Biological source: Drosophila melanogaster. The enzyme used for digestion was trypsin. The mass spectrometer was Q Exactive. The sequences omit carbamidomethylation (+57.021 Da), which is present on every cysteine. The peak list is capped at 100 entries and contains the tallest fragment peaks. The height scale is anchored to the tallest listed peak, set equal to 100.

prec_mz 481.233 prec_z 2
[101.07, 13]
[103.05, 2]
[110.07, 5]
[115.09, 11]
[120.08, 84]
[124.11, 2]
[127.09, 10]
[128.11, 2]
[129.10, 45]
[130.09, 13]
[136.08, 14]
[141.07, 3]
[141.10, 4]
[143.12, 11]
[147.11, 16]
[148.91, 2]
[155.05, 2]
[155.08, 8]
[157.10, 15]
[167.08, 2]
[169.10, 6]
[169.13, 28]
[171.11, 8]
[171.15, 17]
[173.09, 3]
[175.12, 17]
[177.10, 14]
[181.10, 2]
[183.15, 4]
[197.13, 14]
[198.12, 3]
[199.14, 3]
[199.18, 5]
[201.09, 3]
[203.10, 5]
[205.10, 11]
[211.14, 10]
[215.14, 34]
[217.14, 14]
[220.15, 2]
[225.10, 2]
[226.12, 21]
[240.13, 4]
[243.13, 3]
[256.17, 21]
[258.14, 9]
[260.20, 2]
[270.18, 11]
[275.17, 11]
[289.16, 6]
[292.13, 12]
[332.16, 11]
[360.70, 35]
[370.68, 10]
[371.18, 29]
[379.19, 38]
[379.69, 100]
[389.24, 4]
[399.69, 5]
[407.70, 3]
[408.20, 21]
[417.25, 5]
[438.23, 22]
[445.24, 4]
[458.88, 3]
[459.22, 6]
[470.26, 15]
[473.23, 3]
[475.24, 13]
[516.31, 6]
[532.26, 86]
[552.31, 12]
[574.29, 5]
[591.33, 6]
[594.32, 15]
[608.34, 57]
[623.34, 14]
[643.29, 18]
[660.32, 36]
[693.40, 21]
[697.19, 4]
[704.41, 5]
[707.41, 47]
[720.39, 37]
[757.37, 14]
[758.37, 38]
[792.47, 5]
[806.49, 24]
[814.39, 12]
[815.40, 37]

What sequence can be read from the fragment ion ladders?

The precursor's neutral mass is 960.451 Da, given m/z 481.233 and charge 2+.

y-ion ladder, read starting at the C-terminus, from H2O plus a proton (19.018):
y1 175.12: +156.10 = R
y2 289.16: +114.04 = N
y3 475.24: +186.08 = W
y4 532.26: +57.02 = G
y5 660.32: +128.06 = Q
y6 757.37: +97.05 = P
y7 814.39: +57.02 = G
Difference between MH+ and the last y ion: 147.07 = F

Sequence matched: FGPQGWNR (theoretical mass 960.457 Da).

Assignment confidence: 0.90
What each peak is:
- 175.12: y1
- 289.16: y2
- 475.24: y3
- 532.26: y4
- 660.32: y5
- 757.37: y6
- 379.19: y6^2
- 814.39: y7
- 407.70: y7^2
- 205.10: b2
- 643.29: y5-NH3
- 370.68: y6-NH3^2
- 177.10: a2
- 101.07: Q immonium
- 120.08: F immonium
Probably mixed in: ELPAYLEK, charge 2, m/z 481.76; its peaks: y1 147.11, b2 243.13, y3 389.24, y4 552.31, b5 574.29, y5 623.34, y6 720.39